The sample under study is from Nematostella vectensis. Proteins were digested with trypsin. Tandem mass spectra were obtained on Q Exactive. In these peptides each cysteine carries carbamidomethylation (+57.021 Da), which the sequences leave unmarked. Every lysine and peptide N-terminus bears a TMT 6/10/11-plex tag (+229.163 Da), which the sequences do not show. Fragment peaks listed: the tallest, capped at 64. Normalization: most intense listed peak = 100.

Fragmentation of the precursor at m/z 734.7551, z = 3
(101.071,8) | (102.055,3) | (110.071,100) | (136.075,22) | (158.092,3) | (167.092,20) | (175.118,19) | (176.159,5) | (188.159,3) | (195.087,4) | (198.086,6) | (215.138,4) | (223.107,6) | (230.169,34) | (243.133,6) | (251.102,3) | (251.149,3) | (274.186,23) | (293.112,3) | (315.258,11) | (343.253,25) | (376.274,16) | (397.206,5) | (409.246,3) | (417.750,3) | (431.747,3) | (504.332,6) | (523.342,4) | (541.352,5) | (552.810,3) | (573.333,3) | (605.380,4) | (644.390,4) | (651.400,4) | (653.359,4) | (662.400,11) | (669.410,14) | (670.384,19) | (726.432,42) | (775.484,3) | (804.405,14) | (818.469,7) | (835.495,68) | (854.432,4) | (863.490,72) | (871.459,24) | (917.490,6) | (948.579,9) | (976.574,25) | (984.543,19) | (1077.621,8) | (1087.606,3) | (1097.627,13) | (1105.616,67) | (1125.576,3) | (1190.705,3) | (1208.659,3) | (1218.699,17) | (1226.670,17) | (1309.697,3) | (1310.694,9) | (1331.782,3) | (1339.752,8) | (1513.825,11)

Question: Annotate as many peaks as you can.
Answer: 175.118 (y1) | 274.186 (y2) | 573.333 (y5) | 670.384 (y6) | 871.459 (y8) | 984.543 (y9) | 1097.627 (y10) | 1226.670 (y11) | 1339.752 (y12) | 343.253 (b1) | 541.352 (b3) | 669.410 (b4) | 726.432 (b5) | 863.490 (b6) | 976.574 (b7) | 1105.616 (b8) | 1218.699 (b9) | 1331.782 (b10) | 158.092 (y1-NH3) | 653.359 (y6-NH3) | 854.432 (y8-NH3) | 1208.659 (y11-H2O) | 523.342 (b3-H2O) | 651.400 (b4-H2O) | 1087.606 (b8-H2O) | 315.258 (a1) | 835.495 (a6) | 948.579 (a7) | 1077.621 (a8) | 1190.705 (a9) | 167.092 (int GH-CO) | 195.087 (int GH) | 215.138 (int LE-CO) | 243.133 (int LE) | 251.149 (int HL) | 397.206 (int PGIE) | 101.071 (immonium Q) | 102.055 (immonium E) | 110.071 (immonium H) | 230.169 (tag ion)

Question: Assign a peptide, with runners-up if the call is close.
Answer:
- LPTQGHLELLNSPGIEVR | firm